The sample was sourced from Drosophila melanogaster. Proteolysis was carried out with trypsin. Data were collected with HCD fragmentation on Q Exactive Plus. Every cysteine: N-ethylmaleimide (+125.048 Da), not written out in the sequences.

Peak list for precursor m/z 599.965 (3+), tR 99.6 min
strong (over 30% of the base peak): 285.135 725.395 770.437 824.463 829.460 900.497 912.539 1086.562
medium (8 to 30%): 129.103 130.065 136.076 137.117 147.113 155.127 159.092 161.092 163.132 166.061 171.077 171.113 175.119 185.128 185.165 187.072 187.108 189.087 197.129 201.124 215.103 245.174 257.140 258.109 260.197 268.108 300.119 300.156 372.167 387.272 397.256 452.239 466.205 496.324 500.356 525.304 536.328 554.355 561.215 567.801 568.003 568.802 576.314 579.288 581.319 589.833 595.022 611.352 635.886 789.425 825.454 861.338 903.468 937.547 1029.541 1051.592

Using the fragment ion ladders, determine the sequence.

The 3+ precursor at m/z 599.965 corresponds to a neutral mass of 1796.873 Da.

Series: y; read from: C-terminus; start: water plus a proton (19.018):
y1 147.113: +128.095 = K
y2 260.197: +113.084 = L/I
y3 397.256: +137.059 = H
y4 496.324: +99.068 = V
y5 611.352: +115.028 = D
y6 725.395: +114.043 = N
y7 824.463: +99.068 = V
y8 937.547: +113.084 = L/I
y9 1051.592: +114.045 = N
From: last y ion; to: whole peptide (MH+); difference: 746.29 = residues not identified by this step

For the b series, read from the N-terminus and start from a proton (1.007):
b2 189.087: +188.080 = maybe G + M, or S + T; order not shown
b ion 561.215: +372.128 = residues not identified by this step
b ion 861.338: +300.123 = maybe H + Y, or N + W; order not shown

b 561.215 plus y 1051.592 differs from the neutral mass plus two protons by 186.08 = W

Sequence with mass gaps: [gap 188.080][gap 372.128]WNLVNDVHLK. Each L may be isoleucine.

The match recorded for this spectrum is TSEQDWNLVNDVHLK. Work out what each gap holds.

188.080 = TS (calculated 188.080)
372.128 = EQD (calculated 372.128)
Whole peptide: calculated 1796.869 Da, measured 1796.873.

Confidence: 99%
Explained peaks:
129.103 y1-H2O
147.113 y1
159.092 immonium W
161.092 a2
171.077 b2-H2O
189.087 b2
260.197 y2
300.119 b3-H2O
397.256 y3
466.205 internal NDVH
496.324 y4
561.215 b5
611.352 y5
725.395 y6
824.463 y7
861.338 b7
937.547 y8
1051.592 y9